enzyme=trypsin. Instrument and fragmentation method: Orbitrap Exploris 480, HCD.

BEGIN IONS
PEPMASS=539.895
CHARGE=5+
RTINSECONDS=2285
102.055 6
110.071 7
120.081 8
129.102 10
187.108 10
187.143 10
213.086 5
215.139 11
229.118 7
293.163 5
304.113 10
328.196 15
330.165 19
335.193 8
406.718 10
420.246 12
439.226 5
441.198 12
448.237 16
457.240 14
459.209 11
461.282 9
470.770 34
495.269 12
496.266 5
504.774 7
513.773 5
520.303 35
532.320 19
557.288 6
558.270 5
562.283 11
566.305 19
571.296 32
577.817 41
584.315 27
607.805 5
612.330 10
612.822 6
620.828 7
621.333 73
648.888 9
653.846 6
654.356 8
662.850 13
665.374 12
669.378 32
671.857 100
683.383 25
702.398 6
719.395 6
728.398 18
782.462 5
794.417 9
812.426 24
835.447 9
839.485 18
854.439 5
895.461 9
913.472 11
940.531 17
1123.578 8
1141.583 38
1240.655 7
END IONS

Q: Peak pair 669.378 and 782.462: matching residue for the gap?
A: Delta = 113.084; match: leucine or isoleucine (L/I) (residue mass 113.084).

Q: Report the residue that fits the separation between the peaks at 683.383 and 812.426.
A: The gap equals 129.043 and corresponds to glutamate (E), which has a residue mass of 129.043.

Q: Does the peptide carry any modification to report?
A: No, none.

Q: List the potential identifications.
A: ELRNAVETLDVITSDVTGIHATGRK
Confidence in the match: 0.99
Other possibilities: -

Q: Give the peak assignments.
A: 102.06 a1 | 110.07 imm. H | 129.10 y1-H2O | 215.14 a2 | 229.12 internal-VE | 304.11 internal-TSD | 330.17 internal-VET | 335.19 y6 2+ | 406.72 b7 2+ | 420.25 y8 2+ | 448.24 y13 3+ | 457.24 b8 2+ | 459.21 internal-ETLD | 461.28 y4 | 470.77 y9 2+ | 495.27 b4-H2O | 504.77 b9-H2O 2+ | 520.30 y10 2+ | 532.32 y5 | 566.31 b5-H2O | 571.30 b10 2+ | 577.82 y11 2+ | 584.32 b5 | 612.33 y12-H2O 2+ | 612.82 y12-NH3 2+ | 620.83 b11 2+ | 621.33 y12 2+ | 662.85 y13-H2O 2+ | 665.37 b6-H2O | 669.38 y6 | 671.86 y13 2+ | 683.38 b6 | 728.40 y14 2+ | 782.46 y7 | 794.42 b7-H2O | 812.43 b7 | 835.45 y16 2+ | 839.49 y8 | 895.46 b8-H2O | 913.47 b8 | 940.53 y9 | 1123.58 b10-H2O | 1141.58 b10 | 1240.66 b11

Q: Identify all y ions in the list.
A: y4, y5, y6, y7, y8, y9, y10, y11, y12, y13, y14 and y16.

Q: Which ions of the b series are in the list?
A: b5, b6, b7, b8, b10 and b11.

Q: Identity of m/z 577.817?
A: The peak at m/z 577.817 comes from y11 2+, that is, the last 11 residues (DVTGIHATGRK), charge 2+.

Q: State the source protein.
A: Uncharacterized protein (Amuc_0513, B2UNY1), residues 692 to 716.